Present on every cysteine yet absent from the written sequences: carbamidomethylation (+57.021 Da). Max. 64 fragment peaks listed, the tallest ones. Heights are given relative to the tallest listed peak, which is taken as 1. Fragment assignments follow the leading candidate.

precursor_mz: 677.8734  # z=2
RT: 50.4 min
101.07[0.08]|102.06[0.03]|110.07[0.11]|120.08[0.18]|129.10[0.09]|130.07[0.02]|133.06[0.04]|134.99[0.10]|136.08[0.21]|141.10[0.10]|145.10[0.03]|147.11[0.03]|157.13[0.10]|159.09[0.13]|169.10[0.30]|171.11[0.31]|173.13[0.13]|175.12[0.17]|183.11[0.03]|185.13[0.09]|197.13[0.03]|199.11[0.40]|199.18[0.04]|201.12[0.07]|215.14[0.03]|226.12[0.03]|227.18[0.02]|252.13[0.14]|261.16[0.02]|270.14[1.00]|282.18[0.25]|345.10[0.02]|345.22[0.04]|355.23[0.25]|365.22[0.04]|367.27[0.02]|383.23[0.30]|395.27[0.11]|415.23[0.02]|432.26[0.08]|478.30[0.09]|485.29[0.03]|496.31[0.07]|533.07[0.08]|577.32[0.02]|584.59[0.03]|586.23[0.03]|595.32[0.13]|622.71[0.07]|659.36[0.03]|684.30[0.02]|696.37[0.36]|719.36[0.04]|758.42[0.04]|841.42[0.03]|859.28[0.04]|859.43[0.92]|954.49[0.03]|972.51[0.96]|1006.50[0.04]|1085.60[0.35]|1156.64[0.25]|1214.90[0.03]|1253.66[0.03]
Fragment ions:
| m/z | ion |
|---|---|
| 270.14 | b3 |
| 972.51 | y8 |
| 859.43 | y7 |
| 199.11 | b2 |
| 696.37 | y6 |
| 1085.60 | y9 |
| 171.11 | a2 |
| 383.23 | b4 |
| 169.10 | internal-PA |
| 1156.64 | y10 |
| 282.18 | internal-PAI |
| 355.23 | a4 |
| 136.08 | imm(Y) |
| 175.12 | y1 |
| 252.13 | b3-18 |
| 595.32 | y5 |
| 395.27 | internal-PAIL |
| 141.10 | internal-PA-28 |
| 157.13 | internal-AI-28 |
| 478.30 | b5-18 |
| 185.13 | internal-AI |
| 432.26 | y4 |
| 496.31 | b5 |
| 365.22 | b4-18 |
| 345.22 | y3 |
| 199.18 | internal-IL-28 |
| 841.42 | y7-18 |
| 227.18 | internal-IL |
| 415.23 | y4-17 |
Top hit: TPAILYTYSGLR (99%)
Molecular formula: C63H99N15O18
Monoisotopic mass: 1353.7293 Da
From protein: Cleavage and polyadenylation specificity factor subunit 7 (Cpsf7, Q8BTV2)
Species: Mus musculus
Order taken from the database: T1-P2, G10-L11

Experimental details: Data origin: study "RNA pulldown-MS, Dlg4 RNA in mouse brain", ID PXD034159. This one is from Mus musculus. Sample details: material: brain lysate; extract: RNA pulldown eluate (biotin elution). The protein sample was treated with trypsin for digestion. The data come from Q Exactive HF.